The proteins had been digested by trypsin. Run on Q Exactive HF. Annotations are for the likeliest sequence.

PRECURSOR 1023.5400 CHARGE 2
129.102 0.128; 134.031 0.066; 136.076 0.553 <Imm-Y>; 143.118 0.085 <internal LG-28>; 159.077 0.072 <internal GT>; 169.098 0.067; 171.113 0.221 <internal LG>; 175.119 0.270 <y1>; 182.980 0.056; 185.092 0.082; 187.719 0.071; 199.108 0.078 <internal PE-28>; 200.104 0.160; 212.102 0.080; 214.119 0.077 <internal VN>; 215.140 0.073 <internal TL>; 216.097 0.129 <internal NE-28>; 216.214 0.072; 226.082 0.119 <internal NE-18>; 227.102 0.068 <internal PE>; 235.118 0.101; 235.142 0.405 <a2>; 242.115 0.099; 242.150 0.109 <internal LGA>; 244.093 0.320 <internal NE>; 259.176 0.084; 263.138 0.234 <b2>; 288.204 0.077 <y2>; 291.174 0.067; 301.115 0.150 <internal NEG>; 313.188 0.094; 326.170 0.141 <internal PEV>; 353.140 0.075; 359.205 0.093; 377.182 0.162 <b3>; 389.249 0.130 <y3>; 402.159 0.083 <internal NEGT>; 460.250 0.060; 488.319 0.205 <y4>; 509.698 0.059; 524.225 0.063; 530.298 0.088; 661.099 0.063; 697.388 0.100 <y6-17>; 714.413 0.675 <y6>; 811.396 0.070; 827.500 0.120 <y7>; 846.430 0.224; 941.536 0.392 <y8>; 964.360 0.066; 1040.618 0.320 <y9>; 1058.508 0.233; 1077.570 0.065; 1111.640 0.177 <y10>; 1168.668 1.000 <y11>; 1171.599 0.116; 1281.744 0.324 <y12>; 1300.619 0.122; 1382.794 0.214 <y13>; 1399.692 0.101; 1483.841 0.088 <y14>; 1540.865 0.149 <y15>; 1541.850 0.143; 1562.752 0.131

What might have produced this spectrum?
  YVNEGTTLGAVNLPEVTLR - strong, 90%

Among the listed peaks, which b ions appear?
b2 and b3.